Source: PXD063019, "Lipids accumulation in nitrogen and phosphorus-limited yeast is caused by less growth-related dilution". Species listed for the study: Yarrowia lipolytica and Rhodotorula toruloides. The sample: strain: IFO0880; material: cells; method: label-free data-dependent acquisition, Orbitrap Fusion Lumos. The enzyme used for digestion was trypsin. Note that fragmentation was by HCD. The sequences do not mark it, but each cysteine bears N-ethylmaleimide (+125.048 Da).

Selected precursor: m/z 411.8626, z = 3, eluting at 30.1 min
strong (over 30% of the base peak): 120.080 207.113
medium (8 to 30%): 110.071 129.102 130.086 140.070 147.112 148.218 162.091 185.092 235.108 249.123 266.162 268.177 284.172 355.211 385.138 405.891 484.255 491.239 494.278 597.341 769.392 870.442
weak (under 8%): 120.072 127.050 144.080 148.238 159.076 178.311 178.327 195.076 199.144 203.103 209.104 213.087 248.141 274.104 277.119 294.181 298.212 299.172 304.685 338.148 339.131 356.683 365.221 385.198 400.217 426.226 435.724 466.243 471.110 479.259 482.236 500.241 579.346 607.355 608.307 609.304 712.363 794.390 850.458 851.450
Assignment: SFETGDIEAHK (prob. 0.99)
Modifications: none | Molecular formula: C53H80N14O20 | Precursor error: -1.1 ppm | Backbone bonds with an ion: 9 of 10 | Stretches of unproven order: S1-F2
Annotation: {"147.11": "y1", "284.17": "y2", "355.21": "y3", "484.26": "y4", "597.34": "y5", "299.17": "y5^2", "712.36": "y6", "356.68": "y6^2", "769.39": "y7", "385.20": "y7^2", "870.44": "y8", "435.72": "y8^2", "500.24": "y9^2", "235.11": "b2", "129.10": "y1-H2O", "130.09": "y1-NH3", "266.16": "y2-H2O", "466.24": "y4-H2O", "491.24": "y9-H2O^2", "207.11": "a2", "159.08": "internal TG", "209.10": "internal AH", "249.12": "internal FE-CO", "274.10": "internal TGD", "277.12": "internal FE", "338.15": "internal EAH", "110.07": "imm(H)", "120.08": "imm(F)"}